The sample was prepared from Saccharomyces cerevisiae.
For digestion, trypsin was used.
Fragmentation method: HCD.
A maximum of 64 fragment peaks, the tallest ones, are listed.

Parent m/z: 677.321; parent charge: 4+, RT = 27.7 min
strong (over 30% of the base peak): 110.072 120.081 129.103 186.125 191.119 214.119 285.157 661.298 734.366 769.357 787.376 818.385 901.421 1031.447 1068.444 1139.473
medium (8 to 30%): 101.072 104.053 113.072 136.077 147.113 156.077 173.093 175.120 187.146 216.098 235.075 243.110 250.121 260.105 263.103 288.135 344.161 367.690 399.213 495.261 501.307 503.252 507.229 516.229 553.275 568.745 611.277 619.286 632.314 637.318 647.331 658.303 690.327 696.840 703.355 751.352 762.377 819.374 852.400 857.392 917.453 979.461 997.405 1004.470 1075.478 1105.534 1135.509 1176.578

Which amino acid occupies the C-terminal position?
The residue is lysine (K).

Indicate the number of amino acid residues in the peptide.
Residues: 26.

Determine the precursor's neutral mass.
Take the m/z, subtract 1.00728, multiply what remains by 4, and you get 2705.255 Da.

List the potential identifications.
1. STVHGEGTFDVNASQATSVN[Deamidated]AHYANK	near certain, 99%

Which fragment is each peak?
  101.072 Imm-Q
  110.072 Imm-H
  120.081 Imm-F
  129.103 y1-H2O
  136.077 Imm-Y
  147.113 y1
  285.157 internal-VNA
  495.261 y4
  507.229 b10-H2O++
  516.229 b10++
  553.275 y10++
  611.277 b6
  632.314 y5
  658.303 b13++
  703.355 y6
  751.352 b8-H2O
  769.357 b8
  818.385 y7
  917.453 y8
  1004.470 y9
  1031.447 b10
  1105.534 y10
  1176.578 y11

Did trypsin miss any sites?
Missed sites: 0.